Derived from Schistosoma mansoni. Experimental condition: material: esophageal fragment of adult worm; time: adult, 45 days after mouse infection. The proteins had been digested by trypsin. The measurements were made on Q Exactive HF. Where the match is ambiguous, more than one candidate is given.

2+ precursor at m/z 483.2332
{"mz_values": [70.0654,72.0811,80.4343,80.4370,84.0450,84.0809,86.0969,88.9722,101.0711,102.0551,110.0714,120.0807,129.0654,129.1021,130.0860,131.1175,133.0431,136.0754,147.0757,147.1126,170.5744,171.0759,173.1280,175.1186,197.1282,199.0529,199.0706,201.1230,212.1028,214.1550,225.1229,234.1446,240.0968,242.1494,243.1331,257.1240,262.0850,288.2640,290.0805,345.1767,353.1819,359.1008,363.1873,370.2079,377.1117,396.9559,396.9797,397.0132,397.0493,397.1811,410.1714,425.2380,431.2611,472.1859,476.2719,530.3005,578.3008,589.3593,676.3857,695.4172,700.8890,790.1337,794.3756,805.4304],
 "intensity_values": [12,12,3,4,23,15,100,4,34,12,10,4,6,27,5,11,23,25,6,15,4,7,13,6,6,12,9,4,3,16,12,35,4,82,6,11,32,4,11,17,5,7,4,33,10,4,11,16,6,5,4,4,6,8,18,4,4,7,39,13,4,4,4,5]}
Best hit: C[+57.0215]ESIIESK 0.99
Mods: carbamidomethylation on C1; Chemical formula: C39H68N10O16S; Precursor mass error: -1.8 ppm; Share of listed intensity explained: 47%; Source protein: Thioredoxin domain-containing protein 17 (G4V5Q2); Protein positions: 51-58; Observed mass: 964.452 Da; Stretches of unproven order: none
Fragment annotation: 86.0969 immonium L/I, 676.3857 y6, 234.1446 y2, 262.0850 a2, 129.1021 y1-H2O, 84.0450 immonium E-H2O, 133.0431 a1, 476.2719 y4, 345.1767 y3-H2O, 147.1126 y1, 84.0809 immonium K-NH3, 102.0551 immonium E, 290.0805 b2, 377.1117 b3, 472.1859 b4-H2O, 589.3593 y5, 359.1008 b3-H2O, 130.0860 y1-NH3, 805.4304 y7, 363.1873 y3